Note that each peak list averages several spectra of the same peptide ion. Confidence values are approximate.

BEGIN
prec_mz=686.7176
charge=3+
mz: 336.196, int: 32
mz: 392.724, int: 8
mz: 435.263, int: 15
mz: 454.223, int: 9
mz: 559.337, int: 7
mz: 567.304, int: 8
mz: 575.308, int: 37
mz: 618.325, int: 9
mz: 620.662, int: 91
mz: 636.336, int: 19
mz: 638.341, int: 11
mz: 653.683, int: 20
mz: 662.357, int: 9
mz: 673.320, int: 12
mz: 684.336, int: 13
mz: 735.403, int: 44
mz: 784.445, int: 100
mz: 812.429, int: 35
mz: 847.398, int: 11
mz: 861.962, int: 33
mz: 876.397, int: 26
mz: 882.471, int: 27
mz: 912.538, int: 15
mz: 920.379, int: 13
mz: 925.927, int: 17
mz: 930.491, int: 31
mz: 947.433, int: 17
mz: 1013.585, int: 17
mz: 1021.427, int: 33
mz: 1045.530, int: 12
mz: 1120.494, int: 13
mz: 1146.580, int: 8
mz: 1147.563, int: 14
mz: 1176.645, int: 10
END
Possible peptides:
1. VVHVSNVFYTKPQVELAK (prob. 0.99)
PTMs: none; Intensity explained: 74%; Residues whose order the peaks leave open: S5-N6, P12-Q13, V14-K18
What each peak is: {"b3": 336.196, "y7^2": 392.724, "b4": 435.263, "int. PQVE": 454.223, "y5": 559.337, "int. PQVEL": 567.304, "b6-18": 618.325, "y16^3": 620.662, "b6": 636.336, "int. PQVELA": 638.341, "y17^3": 653.683, "y11^2": 662.357, "b7": 735.403, "y7": 784.445, "y14^2": 812.429, "y15^2": 861.962, "b8": 882.471, "y8": 912.538, "y16^2": 930.491, "y9": 1013.585, "b9": 1045.530, "b10": 1146.580, "y10": 1176.645}

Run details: Source species: Zea mays. MS/MS fragmentation: CID.